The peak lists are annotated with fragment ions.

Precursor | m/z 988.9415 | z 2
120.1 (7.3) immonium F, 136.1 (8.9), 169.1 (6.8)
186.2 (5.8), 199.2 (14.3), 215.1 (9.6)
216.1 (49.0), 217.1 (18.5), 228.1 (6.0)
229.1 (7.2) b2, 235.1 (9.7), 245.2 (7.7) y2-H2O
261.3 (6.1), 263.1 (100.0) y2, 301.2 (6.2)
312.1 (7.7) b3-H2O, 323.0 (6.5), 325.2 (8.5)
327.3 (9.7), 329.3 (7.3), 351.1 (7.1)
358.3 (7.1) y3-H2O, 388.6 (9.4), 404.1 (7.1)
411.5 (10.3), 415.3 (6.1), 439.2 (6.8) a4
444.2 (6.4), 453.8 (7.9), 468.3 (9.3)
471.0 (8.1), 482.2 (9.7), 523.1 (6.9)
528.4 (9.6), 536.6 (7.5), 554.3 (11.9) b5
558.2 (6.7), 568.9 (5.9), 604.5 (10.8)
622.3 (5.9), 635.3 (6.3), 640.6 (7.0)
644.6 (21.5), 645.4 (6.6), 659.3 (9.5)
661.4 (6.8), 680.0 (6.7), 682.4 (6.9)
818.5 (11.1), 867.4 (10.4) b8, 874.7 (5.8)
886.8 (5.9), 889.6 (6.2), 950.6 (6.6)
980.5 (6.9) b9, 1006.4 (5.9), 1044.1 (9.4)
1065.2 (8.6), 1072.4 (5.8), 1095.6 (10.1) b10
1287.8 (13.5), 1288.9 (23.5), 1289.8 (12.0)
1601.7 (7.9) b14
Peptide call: DLTHSPSEIDFDDEIPF (confidence 90%)
PTMs: none
Calculated mass: 1975.8687 Da
Explained intensity: 28%
Backbone bonds with an ion: 7 of 16
From protein: Single-stranded DNA-binding protein (ssb, P57610)
Residues: 155-171
Neutral mass: 1975.868 Da

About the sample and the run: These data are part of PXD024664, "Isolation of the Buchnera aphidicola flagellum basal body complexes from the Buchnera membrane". Sample from Buchnera aphidicola str. APS (Acyrthosiphon pisum). Sample conditions: strain: APS (symbiont of Acyrthosiphon pisum); material: Buchnera cells isolated from pea aphids; host: Acyrthosiphon pisum line LSR1, 4th instar. The digesting enzyme was trypsin. The mass spectrometer used for acquisition was Orbitrap Fusion. Fragments were measured at unit resolution, so match them within 0.5 m/z.